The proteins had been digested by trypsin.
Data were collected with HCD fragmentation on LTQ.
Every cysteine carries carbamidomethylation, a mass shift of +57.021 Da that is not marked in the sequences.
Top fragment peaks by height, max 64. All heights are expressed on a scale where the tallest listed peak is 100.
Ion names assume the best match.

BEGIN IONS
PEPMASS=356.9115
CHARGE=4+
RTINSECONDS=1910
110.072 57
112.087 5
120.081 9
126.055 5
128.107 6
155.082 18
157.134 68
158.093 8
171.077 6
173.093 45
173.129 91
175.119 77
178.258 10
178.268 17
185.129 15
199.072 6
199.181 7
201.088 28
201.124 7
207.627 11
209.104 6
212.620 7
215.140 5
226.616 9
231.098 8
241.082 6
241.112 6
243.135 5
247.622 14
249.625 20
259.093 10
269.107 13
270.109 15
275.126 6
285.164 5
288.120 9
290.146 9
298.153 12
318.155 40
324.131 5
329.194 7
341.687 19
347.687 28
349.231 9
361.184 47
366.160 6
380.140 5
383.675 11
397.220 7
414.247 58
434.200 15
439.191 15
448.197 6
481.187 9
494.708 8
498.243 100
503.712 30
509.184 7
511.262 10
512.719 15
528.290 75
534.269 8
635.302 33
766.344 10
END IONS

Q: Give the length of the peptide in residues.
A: Number of residues: 12.

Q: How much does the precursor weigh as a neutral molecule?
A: In daltons, 1423.617, from (m/z − 1.00728) × 4.

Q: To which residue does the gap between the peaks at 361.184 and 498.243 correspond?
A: Delta = 137.059; match: histidine (H) (residue mass 137.059).

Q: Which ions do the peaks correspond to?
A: y1 = 175.119, y2 = 290.146, y3 = 361.184, y4 = 498.243, y4++ = 249.625, y5 = 635.302, y5++ = 318.155, y6 = 766.344, y6++ = 383.675, y7++ = 448.197, y8++ = 512.719, b2 = 201.088, b3 = 288.120, y1-NH3 = 158.093, y4-NH3++ = 241.112, y7-H2O++ = 439.191, y8-H2O++ = 503.712, b3-H2O = 270.109, a2 = 173.093, internal SI-CO = 173.129, internal SI = 201.124, internal HA = 209.104, internal IE-CO = 215.140, internal EE-CO = 231.098, internal EE-H2O = 241.082, internal IE = 243.135, internal EE = 259.093, internal MH = 269.107, internal HH = 275.126, internal HAD = 324.131, imm. H = 110.072, imm. R-NH3 = 112.087

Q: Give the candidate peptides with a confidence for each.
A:
* AESIEEMHHADR (0.99)

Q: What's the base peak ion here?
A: The m/z 498.243 peak is y4, meaning the last 4 residues (HADR), charge 1+.

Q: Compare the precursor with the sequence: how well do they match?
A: Calculation gives m/z 356.9110, hence an error of +1.3 ppm.

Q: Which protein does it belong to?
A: Bacterioferritin (bfr, Q2K2W2), residues 54 to 65.

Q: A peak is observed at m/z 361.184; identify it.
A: m/z 361.184: y3, the last 3 residues (ADR), charge 1+.